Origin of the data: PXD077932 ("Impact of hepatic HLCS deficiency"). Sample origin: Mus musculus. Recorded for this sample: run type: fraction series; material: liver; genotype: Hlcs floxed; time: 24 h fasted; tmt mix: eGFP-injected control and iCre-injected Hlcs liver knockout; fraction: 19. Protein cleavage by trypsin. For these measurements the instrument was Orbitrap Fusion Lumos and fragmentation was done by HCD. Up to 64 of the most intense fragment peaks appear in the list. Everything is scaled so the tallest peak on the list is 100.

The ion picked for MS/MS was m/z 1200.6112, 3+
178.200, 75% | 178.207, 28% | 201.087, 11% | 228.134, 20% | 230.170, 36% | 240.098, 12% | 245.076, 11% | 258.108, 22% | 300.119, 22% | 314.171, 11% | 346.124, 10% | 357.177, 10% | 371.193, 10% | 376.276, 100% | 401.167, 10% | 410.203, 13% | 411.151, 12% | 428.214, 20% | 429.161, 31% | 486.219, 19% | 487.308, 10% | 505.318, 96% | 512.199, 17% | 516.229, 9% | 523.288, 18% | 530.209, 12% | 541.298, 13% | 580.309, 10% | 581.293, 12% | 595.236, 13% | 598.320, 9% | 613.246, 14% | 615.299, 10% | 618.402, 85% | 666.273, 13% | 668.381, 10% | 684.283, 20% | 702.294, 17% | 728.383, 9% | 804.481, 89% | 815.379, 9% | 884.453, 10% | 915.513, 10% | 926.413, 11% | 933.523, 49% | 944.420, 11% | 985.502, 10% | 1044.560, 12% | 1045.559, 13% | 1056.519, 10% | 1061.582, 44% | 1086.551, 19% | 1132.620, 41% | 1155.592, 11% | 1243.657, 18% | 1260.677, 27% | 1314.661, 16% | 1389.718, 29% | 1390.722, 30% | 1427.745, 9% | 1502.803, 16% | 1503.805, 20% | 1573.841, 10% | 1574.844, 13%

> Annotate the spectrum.
376.276 y1 +K(+229.16); 505.318 y2 +E; 618.402 y3 +L; 804.481 y4 +W; 933.523 y5 +E; 1061.582 y6 +Q; 1132.620 y7 +A; 1260.677 y8 +Q; 1389.718 y9 +E; 1502.803 y10 +L; 1573.841 y11 +A; 201.087 b2 +EA; 314.171 b3 +L; 428.214 b4 +N; 541.298 b5 +I; 598.320 b6 +G; 1056.519 b10; 1155.592 b11 +V; 487.308 y2-18; 915.513 y5-18; 1044.560 y6-17; 1243.657 y8-17; 410.203 b4-18; 523.288 b5-18; 580.309 b6-18; 581.293 b6-17; 228.134 int(LN); 240.098 int(EQ-18); 245.076 int(DE); 258.108 int(EQ); 300.119 int(PSD); 346.124 int(TDE); 371.193 int(LEQ); 429.161 int(PSDE); 530.209 int(PSDET); 230.170 intact tag; 1045.559 y6-17+i; 1390.722 y9+i; 1503.805 y10+i; 1574.844 y11+i

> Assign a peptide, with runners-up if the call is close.
1. EALNIGLTDEVLQPSDETTALEQAQEWLEK(+229.16)	0.99